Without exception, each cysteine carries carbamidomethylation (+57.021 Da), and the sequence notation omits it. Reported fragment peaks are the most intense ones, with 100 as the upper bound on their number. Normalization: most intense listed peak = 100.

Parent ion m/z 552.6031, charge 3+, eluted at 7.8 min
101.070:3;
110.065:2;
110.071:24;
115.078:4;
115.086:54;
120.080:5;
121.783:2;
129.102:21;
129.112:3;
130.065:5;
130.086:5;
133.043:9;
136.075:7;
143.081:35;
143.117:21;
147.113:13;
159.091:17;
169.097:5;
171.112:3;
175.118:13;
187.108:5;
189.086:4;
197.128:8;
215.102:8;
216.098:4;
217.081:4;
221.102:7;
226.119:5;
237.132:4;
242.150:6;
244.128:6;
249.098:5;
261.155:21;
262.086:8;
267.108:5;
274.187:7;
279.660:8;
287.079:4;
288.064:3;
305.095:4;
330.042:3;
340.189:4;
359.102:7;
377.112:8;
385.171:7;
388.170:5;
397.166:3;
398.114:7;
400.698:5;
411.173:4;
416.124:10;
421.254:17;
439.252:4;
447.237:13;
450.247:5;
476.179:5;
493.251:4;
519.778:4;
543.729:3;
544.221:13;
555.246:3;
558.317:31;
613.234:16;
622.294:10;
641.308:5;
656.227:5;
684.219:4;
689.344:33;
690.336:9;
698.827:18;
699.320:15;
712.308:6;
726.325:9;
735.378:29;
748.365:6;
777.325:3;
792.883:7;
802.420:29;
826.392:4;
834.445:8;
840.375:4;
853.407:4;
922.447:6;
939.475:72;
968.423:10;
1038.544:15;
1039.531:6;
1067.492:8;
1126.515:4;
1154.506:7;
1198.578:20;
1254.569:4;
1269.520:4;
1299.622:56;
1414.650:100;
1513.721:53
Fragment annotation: 1414.650: y11, 939.475: y7, 1299.622: y10, 115.086: a2, 1513.721: y12, 143.081: b2, 802.420: y6, 110.071: immonium H, 129.102: y1-H2O, 261.155: y2, 143.117: int AV-CO, 1198.578: y9, 698.827: y11-H2O 2+, 159.091: immonium W, 1038.544: y8, 147.113: y1, 447.237: y3, 133.043: immonium C(cam), 262.086: int TC, 377.112: int DTC, 215.102: int VD, 792.883: y13 2+, 359.102: int DTC-H2O, 922.447: y7-NH3, 748.365: y12-H2O 2+, 244.128: y2-NH3, 242.150: b3, 476.179: int VDTC, 130.086: y1-NH3, 641.308: y10-H2O 2+, 187.108: int VD-CO, 217.081: int DT, 493.251: int HLNQ, 519.778: y8 2+, 189.086: int DT-CO, 101.070: immonium Q, 397.166: int CVH, 171.112: int AV
Peptide: AAVDTCVHLNQWNK [99%]
Modified residues: only the fixed ones; Chemical formula: C71H110N22O22S; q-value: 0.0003; Neutral mass: 1654.787 Da; Order not fixed by the main ion series: L9-Q11

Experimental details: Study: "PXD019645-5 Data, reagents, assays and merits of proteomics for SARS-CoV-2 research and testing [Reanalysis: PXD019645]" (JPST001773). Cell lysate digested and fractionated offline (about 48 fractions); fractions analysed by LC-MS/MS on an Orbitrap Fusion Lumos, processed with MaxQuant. The proteins were cleaved with trypsin. MS/MS acquired on Orbitrap Fusion Lumos.